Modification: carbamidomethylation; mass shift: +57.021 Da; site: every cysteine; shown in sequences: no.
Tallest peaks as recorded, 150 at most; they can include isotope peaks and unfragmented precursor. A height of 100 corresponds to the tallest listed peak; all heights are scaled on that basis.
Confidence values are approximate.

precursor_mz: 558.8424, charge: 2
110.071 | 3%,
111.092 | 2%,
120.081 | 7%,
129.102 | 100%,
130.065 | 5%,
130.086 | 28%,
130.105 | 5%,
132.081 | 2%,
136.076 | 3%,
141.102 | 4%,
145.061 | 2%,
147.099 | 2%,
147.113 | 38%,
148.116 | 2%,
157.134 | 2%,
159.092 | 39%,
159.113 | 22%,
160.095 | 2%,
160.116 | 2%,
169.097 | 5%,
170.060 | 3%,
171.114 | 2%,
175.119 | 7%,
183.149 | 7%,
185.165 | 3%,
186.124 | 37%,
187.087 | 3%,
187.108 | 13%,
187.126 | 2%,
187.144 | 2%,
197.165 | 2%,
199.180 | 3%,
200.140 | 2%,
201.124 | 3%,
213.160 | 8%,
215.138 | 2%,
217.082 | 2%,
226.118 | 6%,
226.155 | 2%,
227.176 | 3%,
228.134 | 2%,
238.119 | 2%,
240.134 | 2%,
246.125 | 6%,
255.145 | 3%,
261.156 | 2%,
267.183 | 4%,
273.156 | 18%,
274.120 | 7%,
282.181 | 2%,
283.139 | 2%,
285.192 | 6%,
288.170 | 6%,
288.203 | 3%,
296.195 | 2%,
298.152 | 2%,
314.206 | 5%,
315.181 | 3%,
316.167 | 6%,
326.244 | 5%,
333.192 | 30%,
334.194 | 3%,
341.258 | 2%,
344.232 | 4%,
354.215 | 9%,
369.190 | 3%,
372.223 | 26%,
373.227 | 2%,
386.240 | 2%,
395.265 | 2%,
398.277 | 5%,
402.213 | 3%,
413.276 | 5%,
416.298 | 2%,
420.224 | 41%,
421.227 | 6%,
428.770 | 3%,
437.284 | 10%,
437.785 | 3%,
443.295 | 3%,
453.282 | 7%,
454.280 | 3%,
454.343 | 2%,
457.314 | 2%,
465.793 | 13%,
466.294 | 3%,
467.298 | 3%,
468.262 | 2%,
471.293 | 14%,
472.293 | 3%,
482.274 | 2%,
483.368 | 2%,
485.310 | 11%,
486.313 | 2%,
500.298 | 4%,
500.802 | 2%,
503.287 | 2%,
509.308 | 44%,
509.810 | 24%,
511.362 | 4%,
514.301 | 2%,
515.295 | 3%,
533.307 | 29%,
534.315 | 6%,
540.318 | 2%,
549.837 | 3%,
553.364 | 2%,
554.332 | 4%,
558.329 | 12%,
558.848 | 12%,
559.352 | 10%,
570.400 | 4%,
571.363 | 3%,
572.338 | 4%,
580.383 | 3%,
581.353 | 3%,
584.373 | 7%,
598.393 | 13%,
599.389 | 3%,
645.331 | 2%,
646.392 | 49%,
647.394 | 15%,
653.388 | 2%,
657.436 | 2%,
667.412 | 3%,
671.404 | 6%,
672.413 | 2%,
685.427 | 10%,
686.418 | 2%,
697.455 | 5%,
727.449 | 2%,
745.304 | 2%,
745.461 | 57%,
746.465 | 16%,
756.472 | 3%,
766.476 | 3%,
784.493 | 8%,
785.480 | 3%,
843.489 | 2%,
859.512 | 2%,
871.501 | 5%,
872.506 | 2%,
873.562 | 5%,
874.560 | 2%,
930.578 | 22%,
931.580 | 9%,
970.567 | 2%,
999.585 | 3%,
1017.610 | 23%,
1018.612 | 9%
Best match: VSGKVLLSWK - confident
Elemental formula: C53H89N13O13; Cleavages seen: 9 of 9; Measured neutral mass: 1115.670 Da
Annotation: y1-H2O at 129.102, y1-NH3 at 130.086, y1-H2O isotope at 130.105, internal SG at 145.061, y1 at 147.113, y1 isotope at 148.116, imm. W at 159.092, a2 at 159.113, imm. W isotope at 160.095, a2 isotope at 160.116, b2-H2O at 169.097, internal VL-CO at 185.165, internal GK at 186.124, b2 at 187.108, internal GK isotope at 187.126, internal LL-CO at 199.180, internal LS at 201.124, internal VL at 213.160, b3-H2O at 226.118, internal LL at 227.176, internal SW-CO at 246.125, internal SGK-H2O at 255.145, internal SGK at 273.156, internal SW at 274.120, internal GKV at 285.192, internal LLS-H2O at 296.195, internal LLS at 314.206, y2-H2O at 315.181, y2-NH3 at 316.167, internal VLL at 326.244, y2 at 333.192, y2 isotope at 334.194, internal KVL at 341.258, a4 at 344.232, b4-H2O at 354.215, b4 at 372.223, b4 isotope at 373.227, internal GKVL at 398.277, y3-H2O at 402.213, internal VLLS at 413.276, y3 at 420.224, y3 isotope at 421.227, y7-NH3 2+ at 428.770, y7 2+ at 437.284, y7 2+ isotope at 437.785, a5 at 443.295, b5-H2O at 453.282, y8 2+ at 465.793, y8 2+ isotope at 466.294, b5 at 471.293, b5 isotope at 472.293, y9-H2O 2+ at 500.298, y9-H2O 2+ isotope at 500.802, y9 2+ at 509.308, y9 2+ isotope at 509.810, y4-H2O at 515.295, y4 at 533.307, y4 isotope at 534.315, parent-H2O 2+ at 549.837, b6 at 584.373, y5 at 646.392, y5 isotope at 647.394, b7 at 697.455, y6-H2O at 727.449, y6 at 745.461, y6 isotope at 746.465, b8-H2O at 766.476, b8 at 784.493, y7 at 873.562, y7 isotope at 874.560, y8 at 930.578, y8 isotope at 931.580, b9 at 970.567, y9 at 1017.610, y9 isotope at 1018.612

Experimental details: The sample: run type: standard. Acquired with HCD fragmentation. No biological sample was used; the peptides were synthesised.